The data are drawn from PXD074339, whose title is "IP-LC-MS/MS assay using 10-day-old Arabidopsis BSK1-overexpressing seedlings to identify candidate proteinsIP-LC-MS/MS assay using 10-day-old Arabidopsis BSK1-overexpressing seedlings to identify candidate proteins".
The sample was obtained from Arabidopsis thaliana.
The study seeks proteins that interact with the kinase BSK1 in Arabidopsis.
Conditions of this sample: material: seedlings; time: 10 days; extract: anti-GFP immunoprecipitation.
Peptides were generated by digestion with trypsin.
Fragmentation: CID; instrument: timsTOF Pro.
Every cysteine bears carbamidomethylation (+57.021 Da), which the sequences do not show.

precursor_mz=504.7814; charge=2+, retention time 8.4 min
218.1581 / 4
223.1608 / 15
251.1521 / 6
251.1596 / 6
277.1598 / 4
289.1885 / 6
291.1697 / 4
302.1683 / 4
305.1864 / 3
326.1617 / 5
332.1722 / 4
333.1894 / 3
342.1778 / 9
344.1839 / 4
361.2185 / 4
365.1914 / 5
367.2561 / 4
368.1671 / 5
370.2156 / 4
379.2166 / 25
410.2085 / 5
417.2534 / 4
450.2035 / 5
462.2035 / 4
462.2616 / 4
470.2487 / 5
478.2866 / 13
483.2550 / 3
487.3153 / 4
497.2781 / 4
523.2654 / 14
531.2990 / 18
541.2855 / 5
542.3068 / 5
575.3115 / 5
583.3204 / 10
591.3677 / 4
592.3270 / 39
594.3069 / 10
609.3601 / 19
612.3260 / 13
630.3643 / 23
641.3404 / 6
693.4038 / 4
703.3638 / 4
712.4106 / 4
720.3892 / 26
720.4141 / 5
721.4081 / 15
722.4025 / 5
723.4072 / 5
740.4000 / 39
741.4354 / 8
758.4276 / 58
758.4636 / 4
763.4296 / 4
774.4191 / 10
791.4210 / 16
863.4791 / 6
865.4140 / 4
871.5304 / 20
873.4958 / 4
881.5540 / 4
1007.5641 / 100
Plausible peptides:
  HIQVNQAAK (confidence 99%)
Intensity explained: 38% | Cleavage: one end was not made by the enzyme | Residues the ladder does not order: H1-I2, A8-K9
Fragment assignments: 223.1608 [a2] | 251.1521 [b2] | 289.1885 [y3] | 379.2166 [b3] | 417.2534 [y4] | 478.2866 [b4] | 531.2990 [y5] | 575.3115 [b5-17] | 592.3270 [b5] | 630.3643 [y6] | 703.3638 [b6-17] | 720.3892 [b6] | 758.4276 [y7] | 763.4296 [a7] | 791.4210 [b7]